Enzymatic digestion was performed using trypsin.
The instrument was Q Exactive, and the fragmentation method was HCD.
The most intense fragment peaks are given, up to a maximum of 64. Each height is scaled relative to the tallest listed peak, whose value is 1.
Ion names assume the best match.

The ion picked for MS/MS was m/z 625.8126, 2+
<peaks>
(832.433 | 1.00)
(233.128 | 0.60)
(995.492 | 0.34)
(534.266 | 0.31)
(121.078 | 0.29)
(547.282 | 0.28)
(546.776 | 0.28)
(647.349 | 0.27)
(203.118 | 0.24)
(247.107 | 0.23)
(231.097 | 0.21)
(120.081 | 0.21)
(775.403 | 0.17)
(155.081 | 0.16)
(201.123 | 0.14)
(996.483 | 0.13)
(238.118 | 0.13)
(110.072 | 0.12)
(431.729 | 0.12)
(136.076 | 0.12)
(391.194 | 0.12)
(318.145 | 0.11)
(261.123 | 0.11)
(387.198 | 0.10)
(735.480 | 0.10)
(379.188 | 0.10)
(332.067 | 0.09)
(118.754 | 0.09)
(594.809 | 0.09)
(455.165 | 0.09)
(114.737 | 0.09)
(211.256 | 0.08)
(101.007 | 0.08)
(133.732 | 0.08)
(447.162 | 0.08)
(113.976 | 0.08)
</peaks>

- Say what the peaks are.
  120.081 immonium F; 136.076 immonium Y; 155.081 int. GP; 231.097 y2; 233.128 int. PY-28; 238.118 b3-18; 261.123 int. PY; 318.145 int. GPY; 387.198 y3; 534.266 y4; 546.776 y9(2+); 547.282 y9(2+) 13C; 647.349 y5; 775.403 y6; 832.433 y7; 995.492 y8

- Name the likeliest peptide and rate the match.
  1. TGPYGQIFRPD [very high]

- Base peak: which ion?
  m/z 832.433 is labelled y7, which refers to the last 7 residues (GQIFRPD), charge 1+.

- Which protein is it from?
  Tubulin beta chain (Tub4, A9SJR1), residues 78 to 88.

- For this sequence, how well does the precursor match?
  Since the calculated m/z is 625.8118, the error works out to +1.2 ppm.